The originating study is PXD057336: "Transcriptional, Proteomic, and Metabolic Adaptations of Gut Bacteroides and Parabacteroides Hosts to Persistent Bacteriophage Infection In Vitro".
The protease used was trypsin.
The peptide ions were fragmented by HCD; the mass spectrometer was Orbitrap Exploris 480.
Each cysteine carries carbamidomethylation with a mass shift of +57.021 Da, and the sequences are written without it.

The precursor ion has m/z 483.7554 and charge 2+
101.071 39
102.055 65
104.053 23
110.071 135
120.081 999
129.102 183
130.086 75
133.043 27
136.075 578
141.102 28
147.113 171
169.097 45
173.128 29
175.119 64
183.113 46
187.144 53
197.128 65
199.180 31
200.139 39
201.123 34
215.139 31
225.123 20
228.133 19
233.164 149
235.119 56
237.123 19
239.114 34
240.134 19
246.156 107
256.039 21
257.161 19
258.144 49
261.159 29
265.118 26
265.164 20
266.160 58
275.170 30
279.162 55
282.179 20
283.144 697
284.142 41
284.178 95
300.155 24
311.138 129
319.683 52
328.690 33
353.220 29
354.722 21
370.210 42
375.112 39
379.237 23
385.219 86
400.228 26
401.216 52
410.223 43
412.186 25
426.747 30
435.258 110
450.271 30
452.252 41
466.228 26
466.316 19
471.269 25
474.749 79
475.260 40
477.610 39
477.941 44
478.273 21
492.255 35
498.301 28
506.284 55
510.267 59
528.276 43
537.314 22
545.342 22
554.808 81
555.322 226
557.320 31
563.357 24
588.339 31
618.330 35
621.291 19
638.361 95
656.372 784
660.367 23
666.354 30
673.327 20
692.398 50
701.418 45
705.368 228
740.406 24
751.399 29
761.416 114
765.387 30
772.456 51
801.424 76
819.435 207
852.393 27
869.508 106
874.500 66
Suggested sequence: FYTGLTHK
Confidence: 0.99
Lower-ranked matches: none
PTMs: none
Mass error: -0.8 ppm
Explained intensity: 62%
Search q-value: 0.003
Observed mass: 965.496 Da
Annotation: 147.113 is y1, 385.219 is y3, 498.301 is y4, 555.322 is y5, 656.372 is y6, 328.690 is y6²⁺, 819.435 is y7, 410.223 is y7²⁺, 311.138 is b2, 412.186 is b3, 129.102 is y1-H2O, 130.086 is y1-NH3, 266.160 is y2-H2O, 537.314 is y5-H2O, 638.361 is y6-H2O, 319.683 is y6-H2O²⁺, 801.424 is y7-H2O, 401.216 is y7-H2O²⁺, 283.144 is a2, 474.749 is precursor-H2O²⁺, 187.144 is int LT-CO, 197.128 is int LT-H2O, 215.139 is int LT, 237.123 is int YT-CO, 239.114 is int TH, 265.118 is int YT, 110.071 is imm. H, 120.081 is imm. F, 136.075 is imm. Y